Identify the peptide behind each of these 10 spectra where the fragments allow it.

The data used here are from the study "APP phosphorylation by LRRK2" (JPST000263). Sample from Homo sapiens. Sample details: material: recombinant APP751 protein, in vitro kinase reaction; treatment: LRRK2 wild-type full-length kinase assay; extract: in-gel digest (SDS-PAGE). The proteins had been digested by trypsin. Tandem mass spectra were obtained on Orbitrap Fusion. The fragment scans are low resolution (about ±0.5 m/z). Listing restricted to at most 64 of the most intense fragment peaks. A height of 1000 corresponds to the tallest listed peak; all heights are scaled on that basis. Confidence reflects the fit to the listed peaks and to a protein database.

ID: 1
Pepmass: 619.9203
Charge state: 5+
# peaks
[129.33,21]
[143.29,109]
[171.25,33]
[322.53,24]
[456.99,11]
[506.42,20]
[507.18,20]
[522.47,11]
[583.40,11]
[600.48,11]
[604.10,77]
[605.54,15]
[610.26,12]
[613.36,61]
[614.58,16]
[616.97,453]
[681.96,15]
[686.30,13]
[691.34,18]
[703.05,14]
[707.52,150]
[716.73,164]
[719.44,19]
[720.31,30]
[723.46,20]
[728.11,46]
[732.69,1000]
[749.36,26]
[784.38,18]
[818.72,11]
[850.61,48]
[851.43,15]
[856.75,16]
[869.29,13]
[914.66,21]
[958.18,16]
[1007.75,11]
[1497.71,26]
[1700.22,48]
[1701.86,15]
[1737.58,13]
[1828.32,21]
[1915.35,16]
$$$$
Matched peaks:
a2 143.29
y14^2+ 850.61
y14 1700.22
b2 171.25
y2 322.53
y15^2+ 914.66
y15 1828.32
y8^2+ 506.42
y4 522.47
What it could be:
* GLTTRPGSGLTNIKTEEISEVKM(+15.99)DAEFR [90%]
Elemental formula: C131H219N37O47S | Monoisotopic mass: 3094.5605 Da | Species: Homo sapiens | Residues the ladder does not order: G1-L2, T3-I13, T15-E20, V21-D24, A25-E26, F27-R28

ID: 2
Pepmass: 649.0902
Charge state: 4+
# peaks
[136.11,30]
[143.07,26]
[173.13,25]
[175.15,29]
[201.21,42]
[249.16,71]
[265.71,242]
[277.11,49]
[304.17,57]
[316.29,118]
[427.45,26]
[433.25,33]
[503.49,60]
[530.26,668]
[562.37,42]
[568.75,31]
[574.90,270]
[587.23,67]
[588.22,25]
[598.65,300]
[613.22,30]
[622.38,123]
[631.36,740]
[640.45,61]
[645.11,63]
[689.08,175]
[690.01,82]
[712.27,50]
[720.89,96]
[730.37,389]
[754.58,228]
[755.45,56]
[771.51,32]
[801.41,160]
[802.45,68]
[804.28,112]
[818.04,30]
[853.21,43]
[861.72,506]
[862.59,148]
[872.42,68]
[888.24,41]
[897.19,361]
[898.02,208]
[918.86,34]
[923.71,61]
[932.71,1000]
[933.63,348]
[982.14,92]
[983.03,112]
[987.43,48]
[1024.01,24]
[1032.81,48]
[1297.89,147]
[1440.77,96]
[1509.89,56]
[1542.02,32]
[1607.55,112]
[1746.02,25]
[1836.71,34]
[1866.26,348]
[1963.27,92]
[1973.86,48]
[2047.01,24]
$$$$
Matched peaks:
b17^2+ 932.71
y5 631.36
y4 530.26
b15^2+ 861.72
y6 730.37
b16^2+ 897.19
b16^3+ 598.65
b15^3+ 574.90
y4^2+ or b4-H2O^2+ 265.71
b13^2+ 754.58
b19^3+ 689.08
y7 801.41
b17^3+ 622.38
y5^2+ or b5-H2O^2+ 316.29
b14^2+ or y15^2+ 804.28
b18^2+ 982.14
y7 13C 802.45
y8 872.42
b17-H2O^2+ 923.71
b11^2+ 640.45
y2 304.17
y6-H2O 712.27
y9 987.43
b19^2+ 1032.81
b9^2+ 562.37
y3 433.25
y5-H2O 613.22
imm. Y 136.11
y1 175.15
b19-NH3 2047.01
What it could be:
* KKQYTSIHHGVVEVDAAVTPEER [99%]
Elemental formula: C113H181N33O37 | Monoisotopic mass: 2592.3296 Da | Species: Homo sapiens | Residues the ladder does not order: K1-H9, G10-V11, V12-E13

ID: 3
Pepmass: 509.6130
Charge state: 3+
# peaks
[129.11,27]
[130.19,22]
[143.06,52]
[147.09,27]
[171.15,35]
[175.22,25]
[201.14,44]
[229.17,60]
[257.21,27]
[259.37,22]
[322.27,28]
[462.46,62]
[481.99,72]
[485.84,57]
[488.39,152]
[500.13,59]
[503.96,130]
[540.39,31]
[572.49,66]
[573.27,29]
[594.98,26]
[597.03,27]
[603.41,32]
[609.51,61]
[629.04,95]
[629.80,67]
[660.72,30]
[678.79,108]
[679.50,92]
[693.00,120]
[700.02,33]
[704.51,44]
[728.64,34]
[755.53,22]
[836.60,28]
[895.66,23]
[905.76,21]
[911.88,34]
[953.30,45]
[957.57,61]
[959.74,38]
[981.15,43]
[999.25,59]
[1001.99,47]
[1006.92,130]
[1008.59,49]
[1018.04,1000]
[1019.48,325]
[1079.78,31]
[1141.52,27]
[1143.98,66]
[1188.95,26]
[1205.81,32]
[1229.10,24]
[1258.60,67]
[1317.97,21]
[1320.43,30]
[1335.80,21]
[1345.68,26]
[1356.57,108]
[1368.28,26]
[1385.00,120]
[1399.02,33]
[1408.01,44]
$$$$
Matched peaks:
parent-H2O^3+ 503.96
y11^2+ 693.00
y11 1385.00
y10^2+ 629.04
y9^2+ 572.49
y9 1143.98
b6-H2O 609.51
y12^2+ 728.64
b5 540.39
y1 175.22
What it could be:
* AAQIRSQVM(+15.99)THLR [98%]
Elemental formula: C63H111N23O19S | Monoisotopic mass: 1525.8147 Da | Species: Homo sapiens | Residues the ladder does not order: S6-L12

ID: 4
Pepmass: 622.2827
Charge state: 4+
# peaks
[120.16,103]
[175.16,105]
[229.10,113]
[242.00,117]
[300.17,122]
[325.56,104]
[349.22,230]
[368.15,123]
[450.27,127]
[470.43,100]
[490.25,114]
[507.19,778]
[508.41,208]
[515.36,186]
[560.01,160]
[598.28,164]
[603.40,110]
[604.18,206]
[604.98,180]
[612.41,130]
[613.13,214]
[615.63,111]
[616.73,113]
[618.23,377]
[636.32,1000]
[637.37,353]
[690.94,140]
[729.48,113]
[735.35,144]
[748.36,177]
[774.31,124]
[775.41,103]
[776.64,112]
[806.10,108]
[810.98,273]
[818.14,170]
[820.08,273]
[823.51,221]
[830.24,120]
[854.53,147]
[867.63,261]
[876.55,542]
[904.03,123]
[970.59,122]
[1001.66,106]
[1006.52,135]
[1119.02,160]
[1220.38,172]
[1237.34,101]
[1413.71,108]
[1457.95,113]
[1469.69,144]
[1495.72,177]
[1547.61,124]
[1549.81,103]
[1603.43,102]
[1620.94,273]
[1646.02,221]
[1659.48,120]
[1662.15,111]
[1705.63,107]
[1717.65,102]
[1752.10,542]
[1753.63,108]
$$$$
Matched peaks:
y6 636.32
y5 507.19
b16^2+ 876.55
y6 13C 637.37
b15-H2O^2+ 810.98
b15^2+ 820.08
b16-H2O^2+ 867.63
y3 349.22
y7 735.35
y4 450.27
y7^2+ 368.15
y5-NH3 or y14^3+ 490.25
b14^2+ 776.64
y1 175.16
imm. F 120.16
b11 1237.34
What it could be:
* QHSSDSFDDAFKADSLVEGTSSR [99%]
Elemental formula: C103H156N30O42 | Monoisotopic mass: 2485.0993 Da | Species: Homo sapiens | Residues the ladder does not order: Q1-F11, K12-D14

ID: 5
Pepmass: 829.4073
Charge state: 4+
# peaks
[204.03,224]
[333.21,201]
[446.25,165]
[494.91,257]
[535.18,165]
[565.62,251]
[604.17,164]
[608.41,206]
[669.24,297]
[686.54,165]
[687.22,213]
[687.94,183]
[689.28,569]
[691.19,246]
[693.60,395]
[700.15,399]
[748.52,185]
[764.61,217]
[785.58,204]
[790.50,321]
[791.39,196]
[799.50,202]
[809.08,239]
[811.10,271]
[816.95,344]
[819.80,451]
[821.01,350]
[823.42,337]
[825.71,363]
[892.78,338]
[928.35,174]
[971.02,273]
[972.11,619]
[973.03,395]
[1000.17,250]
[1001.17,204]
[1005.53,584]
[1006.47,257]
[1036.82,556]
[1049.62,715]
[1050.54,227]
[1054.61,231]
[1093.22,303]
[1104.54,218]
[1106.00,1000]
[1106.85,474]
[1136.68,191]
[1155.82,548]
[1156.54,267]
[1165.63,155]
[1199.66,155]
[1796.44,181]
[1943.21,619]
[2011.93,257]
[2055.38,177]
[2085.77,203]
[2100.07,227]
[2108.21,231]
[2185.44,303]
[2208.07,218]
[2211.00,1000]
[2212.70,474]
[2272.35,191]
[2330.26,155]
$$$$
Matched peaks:
b21^2+ 1106.00
b21 2211.00
b20^2+ 1049.62
y18^2+ 972.11
y18 1943.21
y9 1005.53
y6 689.28
y19^2+ 1036.82
b22^2+ 1155.82
b20^3+ 700.15
y16^2+ 892.78
y7 790.50
y20^2+ 1093.22
y20 2185.44
y9 13C 1006.47
b19^2+ 1000.17
y10 1104.54
y14^2+ 764.61
b13^2+ 687.22
y3 333.21
y7 13C 791.39
y21^2+ 1136.68
y21 2272.35
y4 or b4 446.25
What it could be:
* STQEHQGM(+15.99)AGSLEGTTRPNVLVSQTNELASR [99%]
Elemental formula: C134H224N44O52S | Monoisotopic mass: 3313.5957 Da | Species: Homo sapiens | Residues the ladder does not order: S1-G10, G14-T15, T16-R17, P18-N19, S23-Q24, N26-L28, A29-R31

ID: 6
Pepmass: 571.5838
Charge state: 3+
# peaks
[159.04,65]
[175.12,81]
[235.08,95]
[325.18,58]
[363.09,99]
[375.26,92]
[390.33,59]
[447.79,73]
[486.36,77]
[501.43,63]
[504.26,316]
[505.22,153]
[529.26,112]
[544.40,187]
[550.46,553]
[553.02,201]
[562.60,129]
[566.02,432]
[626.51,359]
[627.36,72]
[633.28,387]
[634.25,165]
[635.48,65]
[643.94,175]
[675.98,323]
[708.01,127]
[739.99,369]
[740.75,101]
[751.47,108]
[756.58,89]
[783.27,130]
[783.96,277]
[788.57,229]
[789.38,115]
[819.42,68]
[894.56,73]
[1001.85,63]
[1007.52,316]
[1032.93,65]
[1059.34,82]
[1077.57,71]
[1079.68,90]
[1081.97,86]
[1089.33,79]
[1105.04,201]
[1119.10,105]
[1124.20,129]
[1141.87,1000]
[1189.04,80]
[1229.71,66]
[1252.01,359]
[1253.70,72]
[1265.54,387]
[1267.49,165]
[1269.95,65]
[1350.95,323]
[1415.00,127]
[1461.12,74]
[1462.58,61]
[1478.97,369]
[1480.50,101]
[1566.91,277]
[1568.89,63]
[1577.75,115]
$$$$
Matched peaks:
parent-H2O^3+ 566.02
y5 633.28
y11^2+ 739.99
y11 1478.97
y9^2+ 626.51
y9 1252.01
y10^2+ 675.98
y10 1350.95
y4 504.26
y8^2+ 553.02
y5 13C 634.25
b2 235.08
y3 375.26
y1 175.12
y4-H2O 486.36
b7^2+ 447.79
b7 894.56
y6 819.42
What it could be:
* M(+15.99)SQVM(+15.99)REWEEAER [99%]
Elemental formula: C69H109N21O26S2 | Monoisotopic mass: 1711.7294 Da | Species: Homo sapiens | Residues the ladder does not order: M1-S2, R6-E7, A11-E12

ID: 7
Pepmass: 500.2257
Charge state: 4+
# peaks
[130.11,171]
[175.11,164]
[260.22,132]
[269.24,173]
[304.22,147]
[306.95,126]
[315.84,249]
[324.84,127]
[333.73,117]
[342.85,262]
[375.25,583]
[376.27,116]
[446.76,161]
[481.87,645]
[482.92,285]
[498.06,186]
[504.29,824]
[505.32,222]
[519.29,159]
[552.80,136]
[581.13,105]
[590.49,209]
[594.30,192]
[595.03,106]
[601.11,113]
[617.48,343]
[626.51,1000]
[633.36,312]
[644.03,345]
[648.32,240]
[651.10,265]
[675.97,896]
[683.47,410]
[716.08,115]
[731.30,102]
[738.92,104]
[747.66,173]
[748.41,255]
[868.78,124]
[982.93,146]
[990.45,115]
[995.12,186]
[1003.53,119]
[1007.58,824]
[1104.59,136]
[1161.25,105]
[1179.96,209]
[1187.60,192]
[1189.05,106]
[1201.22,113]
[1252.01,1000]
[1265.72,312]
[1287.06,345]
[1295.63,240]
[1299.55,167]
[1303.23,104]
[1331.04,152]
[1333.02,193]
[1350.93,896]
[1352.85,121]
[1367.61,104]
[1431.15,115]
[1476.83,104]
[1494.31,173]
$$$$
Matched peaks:
y9^2+ 626.51
y10^2+ 675.97
y4 504.29
y3 375.25
b10^2+ 683.47
y9-H2O^2+ 617.48
y5 633.36
b5 648.32
y4 13C 505.32
b9^2+ 590.49
b2-NH3 269.24
y1 175.11
y2 304.22
y8^2+ 552.80
y8 1104.59
b5^2+ 324.84
y3 13C 376.27
b11-H2O^2+ 738.92
What it could be:
* ERM(+15.99)SQVM(+15.99)REWEEAER [99%]
Elemental formula: C80H128N26O30S2 | Monoisotopic mass: 1996.8731 Da | Species: Homo sapiens | Residues the ladder does not order: E1-Q5, R8-E9

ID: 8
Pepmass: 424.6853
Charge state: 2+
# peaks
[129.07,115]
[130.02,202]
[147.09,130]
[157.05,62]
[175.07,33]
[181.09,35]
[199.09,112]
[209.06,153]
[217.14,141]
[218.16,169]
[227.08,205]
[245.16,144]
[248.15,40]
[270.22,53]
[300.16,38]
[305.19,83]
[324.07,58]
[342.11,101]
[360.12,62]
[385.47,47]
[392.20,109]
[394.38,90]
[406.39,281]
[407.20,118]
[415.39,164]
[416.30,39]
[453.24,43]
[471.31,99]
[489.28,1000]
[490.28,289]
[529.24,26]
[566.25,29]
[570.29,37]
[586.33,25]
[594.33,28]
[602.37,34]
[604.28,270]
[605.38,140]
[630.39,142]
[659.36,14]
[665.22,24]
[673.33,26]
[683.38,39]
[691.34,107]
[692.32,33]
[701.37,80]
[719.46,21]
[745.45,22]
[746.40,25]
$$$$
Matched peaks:
y4 489.28
y4 13C 490.28
y5 604.28
b2-H2O 227.08
y1-NH3 130.02
b2 or y4^2+ 245.16
a2 217.14
y5 13C 605.38
y1 147.09
y1-H2O 129.07
b3-H2O 342.11
y4-H2O 471.31
b3 360.12
y5-H2O 586.33
What it could be:
* DEDENVK [85%]
Elemental formula: C33H53N9O17 | Monoisotopic mass: 847.3559 Da | Species: Homo sapiens | Residues the ladder does not order: D1-E2, E4-V6

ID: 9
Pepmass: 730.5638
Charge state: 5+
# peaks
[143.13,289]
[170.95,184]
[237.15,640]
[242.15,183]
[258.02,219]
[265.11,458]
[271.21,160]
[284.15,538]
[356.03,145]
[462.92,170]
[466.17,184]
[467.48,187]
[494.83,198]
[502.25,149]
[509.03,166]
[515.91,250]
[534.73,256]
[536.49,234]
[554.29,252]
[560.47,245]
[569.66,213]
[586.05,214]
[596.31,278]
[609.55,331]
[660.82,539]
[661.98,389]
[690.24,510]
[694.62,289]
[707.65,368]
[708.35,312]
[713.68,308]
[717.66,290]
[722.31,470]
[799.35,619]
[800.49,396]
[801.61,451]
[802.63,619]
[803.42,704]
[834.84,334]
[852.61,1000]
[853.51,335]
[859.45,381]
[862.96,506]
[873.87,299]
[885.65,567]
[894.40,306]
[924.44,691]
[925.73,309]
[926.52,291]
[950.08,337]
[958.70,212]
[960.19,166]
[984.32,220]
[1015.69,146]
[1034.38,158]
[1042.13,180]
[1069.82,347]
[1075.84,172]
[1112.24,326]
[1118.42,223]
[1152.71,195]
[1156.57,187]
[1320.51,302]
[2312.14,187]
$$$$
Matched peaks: nothing assigned
What it could be: none found

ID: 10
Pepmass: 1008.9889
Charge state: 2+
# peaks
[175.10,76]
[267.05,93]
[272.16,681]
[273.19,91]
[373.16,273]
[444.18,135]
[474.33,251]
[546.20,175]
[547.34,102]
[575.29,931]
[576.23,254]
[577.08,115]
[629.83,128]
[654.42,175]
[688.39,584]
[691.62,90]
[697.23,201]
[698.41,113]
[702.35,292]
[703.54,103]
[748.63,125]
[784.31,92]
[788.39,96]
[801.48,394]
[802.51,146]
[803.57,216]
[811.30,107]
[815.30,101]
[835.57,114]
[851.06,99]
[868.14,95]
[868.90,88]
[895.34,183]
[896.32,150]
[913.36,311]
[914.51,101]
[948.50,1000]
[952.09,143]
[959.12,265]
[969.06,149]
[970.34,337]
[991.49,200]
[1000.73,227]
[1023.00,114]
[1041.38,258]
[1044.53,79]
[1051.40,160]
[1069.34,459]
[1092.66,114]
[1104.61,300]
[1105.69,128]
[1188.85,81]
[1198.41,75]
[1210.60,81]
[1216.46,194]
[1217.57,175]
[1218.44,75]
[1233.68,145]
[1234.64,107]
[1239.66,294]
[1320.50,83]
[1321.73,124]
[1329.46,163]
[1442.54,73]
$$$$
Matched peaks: nothing assigned
What it could be: unknown